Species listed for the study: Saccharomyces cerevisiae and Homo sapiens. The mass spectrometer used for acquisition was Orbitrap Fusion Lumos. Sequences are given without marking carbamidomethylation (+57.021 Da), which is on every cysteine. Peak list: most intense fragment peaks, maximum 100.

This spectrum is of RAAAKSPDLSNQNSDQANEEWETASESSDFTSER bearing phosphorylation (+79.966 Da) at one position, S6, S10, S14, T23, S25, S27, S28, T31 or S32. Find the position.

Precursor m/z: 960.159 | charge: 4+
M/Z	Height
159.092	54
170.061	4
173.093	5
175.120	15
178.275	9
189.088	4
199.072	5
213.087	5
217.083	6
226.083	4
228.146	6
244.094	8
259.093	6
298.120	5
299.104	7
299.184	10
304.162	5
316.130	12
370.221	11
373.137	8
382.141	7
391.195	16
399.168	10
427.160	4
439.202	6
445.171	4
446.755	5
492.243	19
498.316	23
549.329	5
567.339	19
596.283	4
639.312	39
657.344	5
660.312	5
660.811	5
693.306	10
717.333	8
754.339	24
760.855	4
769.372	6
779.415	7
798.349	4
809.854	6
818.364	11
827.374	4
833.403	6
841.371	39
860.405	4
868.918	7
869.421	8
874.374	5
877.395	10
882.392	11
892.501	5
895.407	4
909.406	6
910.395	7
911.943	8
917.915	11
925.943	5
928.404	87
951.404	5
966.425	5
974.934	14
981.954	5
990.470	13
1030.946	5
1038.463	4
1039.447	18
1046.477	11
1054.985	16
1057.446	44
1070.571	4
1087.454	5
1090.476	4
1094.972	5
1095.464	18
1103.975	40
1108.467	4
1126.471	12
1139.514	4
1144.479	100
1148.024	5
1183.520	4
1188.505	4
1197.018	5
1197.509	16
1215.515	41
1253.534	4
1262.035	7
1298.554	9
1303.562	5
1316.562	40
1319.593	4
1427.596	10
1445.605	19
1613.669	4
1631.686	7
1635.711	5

Site: S6. Peptide: RAAAKS[Phospho]PDLSNQNSDQANEEWETASESSDFTSER. Compatible with b8++ at 439.202 and b8 at 877.395: S6. Not compatible: S10. On the basis of b8++ at 439.202, b13++ at 717.333 and b8 at 877.395, the site that fits is S6, not S14. The assignment to S6 agrees with b20++ at 1103.975, y12 at 1316.562 and y13 at 1445.605, while the assignment to T23 does not.

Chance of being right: 99%
Peak labels:
W immonium: 159.092
int(TA): 173.093
y1: 175.120
int(TS): 189.088
int(SE-H2O): 199.072
int(PD): 213.087
int(SE): 217.083
b2: 228.146
int(DQ): 244.094
int(EE): 259.093
int(EW-H2O): 298.120
b3: 299.184
y2: 304.162
int(EW): 316.130
b4: 370.221
int(NEE): 373.137
y3: 391.195
int(EEW-H2O): 427.160
b8++: 439.202
int(EEW): 445.171
b9-H3PO4++: 446.755
y4: 492.243
b5: 498.316
b6-H3PO4: 567.339
b11++: 596.283
y5: 639.312
b12++: 660.312
b12++ iso1: 660.811
b19+++: 693.306
b13++: 717.333
y6: 754.339
b14++: 760.855
b15-H3PO4++: 769.372
b8-H3PO4: 779.415
b21+++: 798.349
b15-NH3++: 809.854
b15++: 818.364
b16-H3PO4++: 833.403
y7: 841.371
b17-H3PO4++: 868.918
b17-H3PO4++ iso1: 869.421
b8: 877.395
b16++: 882.392
b9-H3PO4: 892.501
y8-H2O: 910.395
b17++: 917.915
b18-H3PO4++: 925.943
y8: 928.404
b18-NH3++: 966.425
b18++: 974.934
b19-NH3++: 1030.946
b19++: 1039.447
b20-H3PO4++: 1054.985
y9: 1057.446
b20-H2O++: 1094.972
b20-NH3++: 1095.464
b20++: 1103.975
y10-H2O: 1126.471
y10: 1144.479
b21-H3PO4++: 1148.024
b21-NH3++: 1188.505
b21++: 1197.018
y11-H2O: 1197.509
y11: 1215.515
y12-H2O: 1298.554
y12: 1316.562
y13-H2O: 1427.596
y13: 1445.605
y14-H2O: 1613.669
y14: 1631.686
b15: 1635.711